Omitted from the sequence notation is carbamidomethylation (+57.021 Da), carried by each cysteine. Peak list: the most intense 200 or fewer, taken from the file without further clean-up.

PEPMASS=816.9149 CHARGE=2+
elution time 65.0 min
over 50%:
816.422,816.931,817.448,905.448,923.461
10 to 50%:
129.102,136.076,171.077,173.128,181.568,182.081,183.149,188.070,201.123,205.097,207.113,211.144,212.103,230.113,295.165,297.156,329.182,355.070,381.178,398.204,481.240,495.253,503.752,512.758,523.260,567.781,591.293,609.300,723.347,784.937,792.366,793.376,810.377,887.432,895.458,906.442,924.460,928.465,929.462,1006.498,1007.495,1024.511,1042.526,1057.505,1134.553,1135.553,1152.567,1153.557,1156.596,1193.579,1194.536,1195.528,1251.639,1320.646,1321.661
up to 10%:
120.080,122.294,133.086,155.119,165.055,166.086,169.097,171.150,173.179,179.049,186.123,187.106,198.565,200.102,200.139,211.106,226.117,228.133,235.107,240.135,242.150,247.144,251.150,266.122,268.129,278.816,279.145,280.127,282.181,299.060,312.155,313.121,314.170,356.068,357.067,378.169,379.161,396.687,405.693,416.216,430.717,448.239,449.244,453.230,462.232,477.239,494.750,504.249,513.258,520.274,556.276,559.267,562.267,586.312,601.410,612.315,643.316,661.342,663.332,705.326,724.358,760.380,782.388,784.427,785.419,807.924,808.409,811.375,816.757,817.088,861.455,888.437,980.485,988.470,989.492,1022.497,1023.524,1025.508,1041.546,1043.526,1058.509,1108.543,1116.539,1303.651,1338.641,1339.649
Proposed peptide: ETLHQNSITQVSIY (prob. 99%)
Formula: C71H113N19O25
Error: -0.2 ppm
Explained intensity: 42%
Bond coverage: 10 of 13
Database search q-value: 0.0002
Source protein: Actin-related protein 2/3 complex subunit 1A (ARPC1A, Q92747)
Position in protein: 320-333
Species: Homo sapiens
Precursor neutral mass: 1631.815 Da
Order taken from the database: E1-H4
Marked peaks: 136.076: imm Y, 169.097: int(VS-H2O), 173.128: int(SI-CO), 182.081: y1, 187.106: int(VS), 200.139: int(QV-CO), 201.123: int(SI), 212.103: int(TQ-H2O), 228.133: int(QV), 230.113: int(TQ), 251.150: int(LH), 295.165: y2, 329.182: int(TQV), 396.687: b7-H2O²⁺, 405.693: b7²⁺, 416.216: int(NSIT), 453.230: b8-H2O²⁺, 462.232: b8²⁺, 481.240: b4, 503.752: b9-H2O²⁺, 512.758: b9²⁺, 513.258: b9²⁺+i, 567.781: b10-H2O²⁺, 591.293: b5-H2O, 609.300: b5, 705.326: b6-H2O, 723.347: b6, 792.366: b7-H2O, 793.376: b7-H2O+i, 807.924: prec-H2O²⁺, 808.409: prec-NH3²⁺, 810.377: b7, 811.375: b7+i, 905.448: b8-H2O, 923.461: b8, 924.460: b8+i, 1006.498: b9-H2O, 1007.495: b9-H2O+i, 1024.511: b9, 1025.508: b9+i, 1134.553: b10-H2O, 1135.553: b10-H2O+i, 1152.567: b10, 1251.639: b11, 1320.646: b12-H2O, 1321.661: b12-H2O+i

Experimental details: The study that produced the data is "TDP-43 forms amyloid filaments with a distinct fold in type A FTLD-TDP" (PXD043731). Species sampled: Homo sapiens. Proteolytic enzyme: chymotrypsin. Spectra were acquired by HCD fragmentation; the instrument was Orbitrap Eclipse.